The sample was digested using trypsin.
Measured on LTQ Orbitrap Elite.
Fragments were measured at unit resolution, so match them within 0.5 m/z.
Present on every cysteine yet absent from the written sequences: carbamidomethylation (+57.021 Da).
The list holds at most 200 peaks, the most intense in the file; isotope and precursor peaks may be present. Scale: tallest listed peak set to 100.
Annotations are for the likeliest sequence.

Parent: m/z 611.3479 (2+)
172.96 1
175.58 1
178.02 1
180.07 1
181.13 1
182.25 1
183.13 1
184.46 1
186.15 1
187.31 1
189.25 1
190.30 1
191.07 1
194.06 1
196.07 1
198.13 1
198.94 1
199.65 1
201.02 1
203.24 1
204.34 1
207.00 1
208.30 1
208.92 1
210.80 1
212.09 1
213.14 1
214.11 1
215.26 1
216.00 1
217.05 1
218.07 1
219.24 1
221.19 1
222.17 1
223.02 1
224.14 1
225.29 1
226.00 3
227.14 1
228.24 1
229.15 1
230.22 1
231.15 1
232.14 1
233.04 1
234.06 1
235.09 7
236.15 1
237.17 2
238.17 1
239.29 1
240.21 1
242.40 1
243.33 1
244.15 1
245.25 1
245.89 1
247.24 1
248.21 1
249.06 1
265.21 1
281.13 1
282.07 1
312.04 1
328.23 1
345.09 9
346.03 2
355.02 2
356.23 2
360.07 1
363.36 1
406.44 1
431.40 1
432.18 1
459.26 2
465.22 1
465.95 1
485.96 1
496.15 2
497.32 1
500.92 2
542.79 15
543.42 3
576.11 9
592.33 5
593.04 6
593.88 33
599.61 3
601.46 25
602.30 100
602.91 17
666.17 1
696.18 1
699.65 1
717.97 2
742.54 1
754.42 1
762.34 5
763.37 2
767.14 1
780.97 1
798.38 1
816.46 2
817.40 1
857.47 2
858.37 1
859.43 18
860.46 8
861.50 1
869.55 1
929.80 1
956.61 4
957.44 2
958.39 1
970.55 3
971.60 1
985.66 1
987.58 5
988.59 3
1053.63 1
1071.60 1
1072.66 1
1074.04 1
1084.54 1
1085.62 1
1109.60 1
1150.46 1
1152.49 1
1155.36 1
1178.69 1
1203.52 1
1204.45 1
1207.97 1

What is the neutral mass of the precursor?
1220.681 Da [(m/z − 1.00728) × 2].

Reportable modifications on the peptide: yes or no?
Yes, it carries a SILAC label on K12.

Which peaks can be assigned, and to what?
b2 = 235.09, b3-H2O = 345.09, b10++ = 500.92, y11++ = 542.79, parent-H2O++ = 602.30, y8 = 762.34, y8 M+1 = 763.37, y9 = 859.43, y9 M+1 = 860.46, y10-NH3 = 970.55, y10-NH3 M+1 = 971.60, y10 = 987.58, y10 M+1 = 988.59

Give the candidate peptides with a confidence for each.
- HPQPGAVELAAK[Label:2H(4)] - 0.99